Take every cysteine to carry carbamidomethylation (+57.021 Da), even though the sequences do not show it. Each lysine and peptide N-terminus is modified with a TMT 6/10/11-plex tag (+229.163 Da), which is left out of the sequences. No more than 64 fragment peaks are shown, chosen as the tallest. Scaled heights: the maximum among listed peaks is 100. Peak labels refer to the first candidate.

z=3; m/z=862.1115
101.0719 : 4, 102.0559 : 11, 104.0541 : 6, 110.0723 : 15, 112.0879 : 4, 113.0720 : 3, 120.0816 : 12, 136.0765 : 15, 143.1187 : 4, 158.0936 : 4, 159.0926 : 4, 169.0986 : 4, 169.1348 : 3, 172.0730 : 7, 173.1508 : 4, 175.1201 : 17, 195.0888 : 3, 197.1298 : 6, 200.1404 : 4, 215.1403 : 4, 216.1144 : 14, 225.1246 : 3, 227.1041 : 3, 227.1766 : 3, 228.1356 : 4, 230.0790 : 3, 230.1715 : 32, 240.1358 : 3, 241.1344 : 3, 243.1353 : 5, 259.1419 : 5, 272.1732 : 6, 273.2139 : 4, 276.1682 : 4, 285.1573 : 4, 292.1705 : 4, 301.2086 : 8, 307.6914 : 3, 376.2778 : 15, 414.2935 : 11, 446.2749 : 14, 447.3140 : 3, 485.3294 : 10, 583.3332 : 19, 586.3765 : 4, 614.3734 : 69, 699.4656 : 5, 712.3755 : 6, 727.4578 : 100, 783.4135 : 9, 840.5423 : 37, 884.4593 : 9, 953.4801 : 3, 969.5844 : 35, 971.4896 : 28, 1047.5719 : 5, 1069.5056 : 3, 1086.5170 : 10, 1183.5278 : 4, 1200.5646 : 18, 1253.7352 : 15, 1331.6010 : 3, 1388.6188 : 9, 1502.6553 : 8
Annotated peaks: 102.06 is immonium E, 104.05 is immonium M, 110.07 is immonium H, 112.09 is immonium R-NH3, 158.09 is y1-NH3, 172.07 is NG internal, 175.12 is y1, 195.09 is HG internal, 197.13 is IT-H2O internal, 200.14 is LN-CO internal, 215.14 is IT internal, 225.12 is EL-H2O internal, 227.18 is LI internal, 228.14 is LN internal, 230.08 is ND internal, 230.17 is whole tag, 243.14 is EL internal, 259.14 is y2-NH3, 273.21 is a1, 276.17 is y2, 285.16 is LNG internal, 292.17 is y5++, 301.21 is b1, 414.29 is b2, 446.27 is y4, 485.33 is b3, 583.33 is y5, 586.38 is a4, 614.37 is b4, 699.47 is a5, 712.38 is y6, 727.46 is b5, 783.41 is y7, 840.54 is b6, 884.46 is y8, 953.48 is y9-H2O, 969.58 is b7, 971.49 is y9, 1086.52 is y10, 1183.53 is y11-NH3, 1200.56 is y11, 1253.74 is b10, 1331.60 is y12, 1388.62 is y13
Peptide call: ALAELIELNGMNDSTAEHGITR (confidence 50%) or ALAELLELNGMNDSTAEHGITR (confidence 50%)
Measured neutral mass: 2583.313 Da

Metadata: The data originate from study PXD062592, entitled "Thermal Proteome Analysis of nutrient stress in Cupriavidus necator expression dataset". Organism(s): Cupriavidus necator H16. The sample: strain: H16; material: cells. The proteins underwent trypsin digestion. For these measurements the instrument was Q Exactive. Where isotope peaks gave a fragment's charge, it was converted to its singly charged m/z.